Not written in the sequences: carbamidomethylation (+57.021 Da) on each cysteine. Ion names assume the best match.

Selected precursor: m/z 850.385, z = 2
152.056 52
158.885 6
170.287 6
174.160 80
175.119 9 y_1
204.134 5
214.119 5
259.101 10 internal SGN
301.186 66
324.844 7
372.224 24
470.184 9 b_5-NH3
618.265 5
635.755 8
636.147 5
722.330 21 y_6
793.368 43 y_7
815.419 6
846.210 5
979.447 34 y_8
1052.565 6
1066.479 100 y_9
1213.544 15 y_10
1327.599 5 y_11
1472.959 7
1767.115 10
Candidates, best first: {"LDSGNFSWASEQ[Deamidated]TTR": "90%"}
Mods: deamidation on Q12
Theoretical neutral mass: 1698.7485 Da
Cleavages seen: 7 of 14
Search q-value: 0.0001
Precursor neutral mass: 1698.755 Da
Stretches of unproven order: L1-G4, S10-T14

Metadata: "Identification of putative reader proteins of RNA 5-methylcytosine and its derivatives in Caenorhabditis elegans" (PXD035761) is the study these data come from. The sample derives from Caenorhabditis elegans. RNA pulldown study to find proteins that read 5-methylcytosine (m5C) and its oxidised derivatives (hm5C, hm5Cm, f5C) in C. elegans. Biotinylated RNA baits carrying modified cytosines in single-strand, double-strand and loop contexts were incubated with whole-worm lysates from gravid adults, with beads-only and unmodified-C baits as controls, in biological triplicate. The sample: material: whole worm lysate, RNA bait pulldown; time: gravid adult; medium: NGM plates with E. coli HB101. Digest: trypsin. Analysis was carried out on Q Exactive. Fragment m/z values are singly charged equivalents where a charge could be assigned, and as recorded otherwise.